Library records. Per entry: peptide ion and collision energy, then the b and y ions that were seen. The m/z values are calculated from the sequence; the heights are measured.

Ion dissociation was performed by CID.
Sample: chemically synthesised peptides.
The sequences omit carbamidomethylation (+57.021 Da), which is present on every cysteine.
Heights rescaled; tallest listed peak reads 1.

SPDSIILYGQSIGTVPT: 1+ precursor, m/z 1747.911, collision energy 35
{726.403, 0.083} <b7>
{802.430, 0.083} <y8>
{889.467, 0.250} <b8>
{1074.547, 0.333} <b10>
{1274.663, 0.167} <b12>
{1331.684, 0.167} <b13>
{1432.732, 0.083} <b14>
{1531.800, 1.000} <b15>

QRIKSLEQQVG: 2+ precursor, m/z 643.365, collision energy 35
{285.167, 0.140} <b2>
{303.166, 0.030} <y3>
{398.251, 0.130} <b3>
{428.256, 0.040} <b7^2+>
{431.225, 0.040} <y4>
{492.285, 0.100} <b8^2+>
{501.285, 0.090} <y9^2+>
{526.346, 0.390} <b4>
{556.315, 0.270} <b9^2+>
{560.267, 0.020} <y5>
{579.336, 0.140} <y10^2+>
{605.849, 1.000} <b10^2+>
{613.378, 0.070} <b5>
{726.462, 0.190} <b6>
{760.384, 0.040} <y7>
{855.505, 0.280} <b7>
{888.479, 0.050} <y8>
{983.563, 0.190} <b8>
{1001.563, 0.070} <y9>
{1111.622, 0.030} <b9>

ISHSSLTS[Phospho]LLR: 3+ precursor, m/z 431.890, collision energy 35
{169.595, 0.010} <b3^2+>
{175.119, 0.200} <y1>
{201.123, 0.140} <b2>
{213.111, 0.040} <b4^2+>
{256.627, 0.020} <b5^2+>
{284.646, 0.100} <y4^2+>
{288.203, 0.720} <y2>
{313.169, 0.130} <b6^2+>
{335.170, 1.000} <y5^2+>
{338.182, 0.060} <b3>
{363.693, 0.220} <b7^2+>
{391.712, 0.180} <y6^2+>
{401.287, 0.330} <y3>
{425.214, 0.050} <b4>
{447.192, 0.050} <b8^2+>
{478.744, 0.050} <y8^2+>
{503.734, 0.050} <b9^2+>
{512.246, 0.280} <b5>
{547.274, 0.050} <y9^2+>
{560.276, 0.010} <b10^2+>
{568.285, 0.720} <y4>
{590.790, 0.600} <y10^2+>
{625.330, 0.440} <b6>
{669.333, 0.290} <y5>
{726.378, 0.080} <b7>
{782.417, 0.020} <y6>

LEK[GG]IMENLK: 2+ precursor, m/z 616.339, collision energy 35
{243.134, 0.050} <b2>
{260.197, 0.050} <y2>
{374.240, 0.070} <y3>
{429.723, 0.030} <b6^2+>
{485.272, 0.230} <b3>
{486.745, 0.060} <b7^2+>
{495.276, 0.380} <y7^2+>
{503.282, 0.170} <y4>
{543.287, 0.090} <b8^2+>
{559.797, 0.450} <y8^2+>
{598.356, 1.000} <b4>
{634.323, 0.170} <y5>
{729.396, 0.060} <b5>
{747.407, 0.190} <y6>
{858.439, 0.060} <b6>
{972.482, 0.030} <b7>
{989.545, 0.110} <y7>
{1085.566, 0.050} <b8>

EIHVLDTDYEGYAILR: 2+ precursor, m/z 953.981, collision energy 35
{288.203, 0.030} <y2>
{380.193, 0.290} <b3>
{401.287, 0.050} <y3>
{462.227, 0.070} <b8^2+>
{472.324, 0.130} <y4>
{479.261, 0.280} <b4>
{592.345, 0.170} <b5>
{635.388, 0.050} <y5>
{636.791, 0.030} <b11^2+>
{692.409, 0.290} <y6>
{707.372, 0.160} <b6>
{764.388, 0.010} <y13^2+>
{808.420, 0.080} <b7>
{821.452, 0.170} <y7>
{832.918, 1.000} <y14^2+>
{889.460, 0.220} <y15^2+>
{923.447, 0.180} <b8>
{984.515, 0.320} <y8>
{1086.510, 0.070} <b9>
{1099.542, 0.230} <y9>
{1200.589, 0.430} <y10>
{1215.553, 0.120} <b10>
{1272.574, 0.020} <b11>
{1315.616, 0.720} <y11>
{1428.701, 0.990} <y12>
{1435.638, 0.070} <b12>
{1506.675, 0.040} <b13>
{1527.769, 0.300} <y13>
{1619.759, 0.040} <b14>
{1664.828, 0.010} <y14>
{1732.843, 0.030} <b15>

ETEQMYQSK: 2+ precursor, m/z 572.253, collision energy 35
{231.098, 0.020} <b2>
{234.145, 0.310} <y2>
{360.140, 0.030} <b3>
{362.203, 0.490} <y3>
{392.687, 0.050} <y6^2+>
{457.208, 0.110} <y7^2+>
{488.199, 0.040} <b4>
{507.732, 0.120} <y8^2+>
{525.267, 1.000} <y4>
{619.239, 0.060} <b5>
{656.307, 0.640} <y5>
{782.303, 0.060} <b6>
{784.366, 0.250} <y6>
{910.361, 0.060} <b7>
{913.408, 0.130} <y7>
{997.393, 0.040} <b8>
{1014.456, 0.010} <y8>

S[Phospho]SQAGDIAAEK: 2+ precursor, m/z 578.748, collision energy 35
{255.038, 0.050} <b2>
{276.155, 0.150} <y2>
{347.193, 0.280} <y3>
{352.185, 0.010} <y7^2+>
{383.096, 0.080} <b3>
{418.230, 0.430} <y4>
{451.733, 0.160} <y9^2+>
{454.133, 0.270} <b4>
{495.249, 0.030} <y10^2+>
{511.155, 0.200} <b5>
{531.314, 1.000} <y5>
{626.182, 0.180} <b6>
{646.341, 0.150} <y6>
{703.362, 0.850} <y7>
{739.266, 0.110} <b7>
{774.399, 0.510} <y8>
{810.303, 0.100} <b8>
{881.340, 0.100} <b9>
{902.458, 0.090} <y9>
{1010.383, 0.130} <b10>

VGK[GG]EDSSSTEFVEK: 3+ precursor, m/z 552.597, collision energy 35
{200.121, 0.020} <b3^2+>
{261.650, 0.030} <y4^2+>
{264.642, 0.020} <b4^2+>
{276.155, 0.150} <y2>
{322.156, 0.090} <b5^2+>
{326.171, 0.030} <y5^2+>
{365.672, 0.190} <b6^2+>
{375.224, 0.170} <y3>
{376.695, 0.250} <y6^2+>
{399.235, 0.090} <b3>
{409.188, 0.530} <b7^2+>
{420.211, 0.410} <y7^2+>
{452.704, 0.200} <b8^2+>
{463.727, 0.190} <y8^2+>
{503.228, 0.220} <b9^2+>
{507.243, 0.210} <y9^2+>
{522.292, 0.720} <y4>
{528.278, 0.300} <b4>
{567.749, 0.060} <b10^2+>
{629.278, 0.090} <y11^2+>
{641.283, 0.210} <b11^2+>
{643.305, 0.260} <b5>
{651.335, 0.810} <y5>
{690.818, 0.330} <b12^2+>
{730.337, 0.330} <b6>
{750.347, 0.350} <y12^2+>
{752.383, 1.000} <y6>
{755.339, 0.420} <b13^2+>
{778.857, 0.570} <y13^2+>
{817.369, 0.330} <b7>
{839.415, 0.860} <y7>
{904.401, 0.140} <b8>
{926.447, 0.170} <y8>
{1005.448, 0.020} <b9>
{1013.479, 0.030} <y9>
{1128.505, 0.010} <y10>
{1134.491, 0.010} <b10>

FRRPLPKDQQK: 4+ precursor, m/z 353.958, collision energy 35
{147.113, 0.050} <y1>
{230.643, 0.170} <b3^2+>
{256.494, 0.050} <b6^3+>
{259.632, 0.040} <y4^2+>
{275.171, 0.060} <y2>
{299.192, 0.070} <b7^3+>
{304.177, 0.020} <b2>
{318.519, 0.030} <y8^3+>
{323.680, 0.020} <y5^2+>
{335.711, 0.310} <b5^2+>
{337.535, 1.000} <b8^3+>
{370.552, 0.040} <y9^3+>
{372.206, 0.100} <y6^2+>
{380.221, 0.040} <b9^3+>
{384.237, 0.210} <b6^2+>
{403.230, 0.130} <y3>
{422.907, 0.270} <b10^3+>
{428.748, 0.950} <y7^2+>
{448.285, 0.350} <b7^2+>
{460.278, 0.050} <b3>
{477.274, 0.080} <y8^2+>
{505.798, 0.090} <b8^2+>
{518.257, 0.100} <y4>
{569.828, 0.110} <b9^2+>
{743.405, 0.020} <y6>

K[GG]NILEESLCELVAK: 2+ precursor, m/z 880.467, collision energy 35
{317.218, 0.070} <y3>
{357.188, 0.100} <b2>
{430.302, 0.100} <y4>
{470.272, 0.340} <b3>
{521.282, 0.020} <b8^2+>
{559.345, 0.260} <y5>
{583.356, 0.270} <b4>
{601.298, 0.020} <b9^2+>
{665.819, 0.040} <b10^2+>
{702.376, 0.030} <y12^2+>
{712.399, 0.280} <b5>
{719.376, 0.320} <y6>
{722.361, 0.040} <b11^2+>
{759.398, 0.010} <y13^2+>
{771.895, 0.020} <b12^2+>
{807.414, 0.030} <b13^2+>
{832.460, 0.200} <y7>
{841.441, 0.240} <b6>
{919.492, 0.520} <y8>
{928.473, 0.080} <b7>
{1041.557, 0.150} <b8>
{1048.534, 0.770} <y9>
{1177.577, 0.970} <y10>
{1201.588, 0.140} <b9>
{1290.661, 1.000} <y11>
{1330.631, 0.100} <b10>
{1403.745, 0.400} <y12>
{1443.715, 0.140} <b11>
{1517.788, 0.080} <y13>
{1542.783, 0.240} <b12>
{1613.820, 0.070} <b13>